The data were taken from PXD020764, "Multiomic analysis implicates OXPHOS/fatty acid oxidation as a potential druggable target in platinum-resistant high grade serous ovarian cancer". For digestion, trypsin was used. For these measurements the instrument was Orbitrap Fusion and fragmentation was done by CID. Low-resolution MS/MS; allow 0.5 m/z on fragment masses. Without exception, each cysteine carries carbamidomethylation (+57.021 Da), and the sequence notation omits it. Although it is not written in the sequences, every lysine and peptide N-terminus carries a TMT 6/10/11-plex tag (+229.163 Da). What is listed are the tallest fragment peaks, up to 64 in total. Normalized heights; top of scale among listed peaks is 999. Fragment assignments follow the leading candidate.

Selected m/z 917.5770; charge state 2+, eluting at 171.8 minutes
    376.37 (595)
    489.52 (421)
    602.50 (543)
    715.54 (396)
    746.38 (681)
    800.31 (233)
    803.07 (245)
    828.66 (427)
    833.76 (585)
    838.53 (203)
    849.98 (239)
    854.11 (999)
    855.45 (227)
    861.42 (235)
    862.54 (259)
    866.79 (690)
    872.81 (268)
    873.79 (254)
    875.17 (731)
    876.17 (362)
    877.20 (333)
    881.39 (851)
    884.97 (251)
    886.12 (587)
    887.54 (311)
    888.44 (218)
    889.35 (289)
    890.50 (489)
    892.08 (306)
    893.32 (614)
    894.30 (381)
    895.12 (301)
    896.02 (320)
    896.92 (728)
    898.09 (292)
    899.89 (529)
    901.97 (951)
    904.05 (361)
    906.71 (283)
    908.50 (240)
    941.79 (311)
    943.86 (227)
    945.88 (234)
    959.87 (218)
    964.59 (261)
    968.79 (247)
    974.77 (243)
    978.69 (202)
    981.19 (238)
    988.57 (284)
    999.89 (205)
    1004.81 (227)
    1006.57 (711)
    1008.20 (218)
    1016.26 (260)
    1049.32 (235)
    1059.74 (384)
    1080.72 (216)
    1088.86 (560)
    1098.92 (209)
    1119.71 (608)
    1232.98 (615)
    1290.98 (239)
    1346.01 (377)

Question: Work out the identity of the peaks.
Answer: y1 at 376.37 | y2 at 489.52 | y3 at 602.50 | y4 at 715.54 | b5 at 746.38 | y5 at 828.66 | parent-H2O^2+ at 908.50 | y6 at 941.79 | b7-H2O at 988.57 | b7 at 1006.57 | y7 at 1088.86 | b8 at 1119.71 | y9 at 1290.98

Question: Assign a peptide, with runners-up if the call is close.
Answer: SVQSDFLLIILK
Est. probability: 99%

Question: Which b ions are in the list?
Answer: b5, b7 and b8.